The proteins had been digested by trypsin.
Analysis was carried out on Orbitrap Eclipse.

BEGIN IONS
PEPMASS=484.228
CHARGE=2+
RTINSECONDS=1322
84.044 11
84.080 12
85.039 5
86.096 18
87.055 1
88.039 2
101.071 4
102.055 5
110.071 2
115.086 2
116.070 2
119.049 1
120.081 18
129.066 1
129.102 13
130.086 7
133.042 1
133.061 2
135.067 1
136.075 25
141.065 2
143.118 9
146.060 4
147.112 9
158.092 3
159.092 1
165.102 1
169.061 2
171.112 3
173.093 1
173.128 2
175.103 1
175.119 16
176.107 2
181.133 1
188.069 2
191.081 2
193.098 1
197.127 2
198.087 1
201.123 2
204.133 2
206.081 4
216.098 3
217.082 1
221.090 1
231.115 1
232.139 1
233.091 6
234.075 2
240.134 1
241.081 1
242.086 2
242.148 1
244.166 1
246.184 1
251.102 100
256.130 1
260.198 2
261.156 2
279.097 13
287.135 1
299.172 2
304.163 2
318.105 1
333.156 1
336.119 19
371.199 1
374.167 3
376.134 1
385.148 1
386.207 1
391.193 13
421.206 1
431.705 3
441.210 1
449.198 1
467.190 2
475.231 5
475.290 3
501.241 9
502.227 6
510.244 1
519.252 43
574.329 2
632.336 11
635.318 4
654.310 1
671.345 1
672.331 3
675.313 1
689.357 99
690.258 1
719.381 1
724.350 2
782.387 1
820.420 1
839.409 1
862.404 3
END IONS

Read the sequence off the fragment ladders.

A neutral mass of 966.441 Da follows from the precursor at m/z 484.228 with charge 2+.

Start at 19.018 (water plus a proton) and follow the y series from the C-terminus:
y1 175.119: +156.101 = R
y2 304.163: +129.044 = E
y3 391.193: +87.030 = S
y4 519.252: +128.059 = Q
y5 632.336: +113.084 = L/I
y6 689.357: +57.021 = G
Mass difference, last y ion to MH+: 278.09 = tentatively D + Y, or F + M, or M + M(+15.99), order unknown

For the b series, read from the N-terminus and start from a proton (1.007):
b2 279.097: +278.090 = tentatively D + Y, or F + M, or M + M(+15.99), order unknown
b3 336.119: +57.022 = G

Putting the steps together: {278.090}GLQSER. This is not a full sequence. Mass does not tell L from I, so L stands for either.

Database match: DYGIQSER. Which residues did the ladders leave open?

The gap of 278.090 is DY, calculated 278.090.
Whole peptide: calculated 966.441 Da, measured 966.441.

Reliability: near certain
Peak annotations:
251.102  a2
689.357  y6
519.252  y4
136.075  immonium Y
336.119  b3
86.096  immonium L/I
175.119  y1
279.097  b2
391.193  y3
632.336  y5
84.044  immonium E-H2O
501.241  y4-H2O
143.118  int GI-CO
502.227  y4-NH3
102.055  immonium E
101.071  immonium Q
158.092  y1-NH3
171.112  int GI
374.167  y3-NH3
216.098  int QS
672.331  y6-NH3
299.172  int GIQ
304.163  y2
88.039  a1
217.082  int SE
671.345  y6-H2O
198.087  int QS-H2O
287.135  y2-NH3
242.148  int IQ
318.105  b3-H2O